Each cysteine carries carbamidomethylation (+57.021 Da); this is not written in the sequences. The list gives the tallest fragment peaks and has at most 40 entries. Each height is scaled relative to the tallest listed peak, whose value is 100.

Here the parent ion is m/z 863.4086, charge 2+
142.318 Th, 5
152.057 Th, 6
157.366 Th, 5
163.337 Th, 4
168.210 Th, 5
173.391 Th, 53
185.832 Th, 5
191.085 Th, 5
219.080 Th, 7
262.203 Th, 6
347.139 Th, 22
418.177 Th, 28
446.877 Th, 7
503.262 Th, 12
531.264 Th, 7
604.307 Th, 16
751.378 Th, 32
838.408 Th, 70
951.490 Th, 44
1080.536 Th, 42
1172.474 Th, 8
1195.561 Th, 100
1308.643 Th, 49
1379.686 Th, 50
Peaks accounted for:
191.085,a2
219.080,b2
347.139,b3
418.177,b4
503.262,y4
531.264,b5
604.307,y5
751.378,y6
838.408,y7
951.490,y8
1080.536,y9
1195.561,y10
1308.643,y11
1379.686,y12
Assignment: SMQALDELSFTQEAR - high
PTMs: none
Monoisotopic mass: 1724.8039 Da
Precursor mass error: -0.8 ppm
Bonds covered: 10 of 14
Observed mass: 1724.803 Da

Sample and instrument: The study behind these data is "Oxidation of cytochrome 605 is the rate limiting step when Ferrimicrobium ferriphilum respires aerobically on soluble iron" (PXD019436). Sample species: Ferrimicrobium acidiphilum DSM 19497. Recorded for this sample: run type: fraction series; strain: DSM 19497; material: cells; fraction: basic reverse phase fraction 08. Cleavage enzyme: trypsin. Acquisition: HCD on Orbitrap Fusion.